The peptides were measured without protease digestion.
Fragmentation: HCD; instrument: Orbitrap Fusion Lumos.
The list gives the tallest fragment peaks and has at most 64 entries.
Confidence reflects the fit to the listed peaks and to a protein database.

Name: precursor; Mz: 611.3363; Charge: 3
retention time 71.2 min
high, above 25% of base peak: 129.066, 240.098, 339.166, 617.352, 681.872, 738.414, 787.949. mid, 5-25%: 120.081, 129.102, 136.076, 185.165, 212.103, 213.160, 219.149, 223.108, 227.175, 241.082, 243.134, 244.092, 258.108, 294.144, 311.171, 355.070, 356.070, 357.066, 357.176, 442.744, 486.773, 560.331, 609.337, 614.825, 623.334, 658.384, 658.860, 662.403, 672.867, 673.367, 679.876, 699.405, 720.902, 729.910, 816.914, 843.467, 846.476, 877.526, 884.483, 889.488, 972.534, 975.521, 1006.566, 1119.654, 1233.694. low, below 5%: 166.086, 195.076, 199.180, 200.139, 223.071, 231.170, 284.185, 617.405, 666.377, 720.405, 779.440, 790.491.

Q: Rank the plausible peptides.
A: EQVLENLESKRFQLV
Confidence in the match: confident

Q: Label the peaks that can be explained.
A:
y12++: 738.41
y13++: 787.95
y11++: 681.87
b2-H2O+: 240.10
y10++: 617.35
b3-H2O+: 339.17
y8+: 1006.57
y7+: 877.53
b2+: 258.11
y11-H2O++ isotope: 673.37
y11-H2O++: 672.87
imm. F: 120.08
b3+: 357.18
LE internal: 243.13
y10+: 1233.69
y5+: 662.40
y9+: 1119.65
y2-H2O+: 213.16
y9++: 560.33
b2-NH3+: 241.08
y14-NH3++: 843.47
EN internal: 244.09
y2+: 231.17
y6+: 790.49
y13-NH3++: 779.44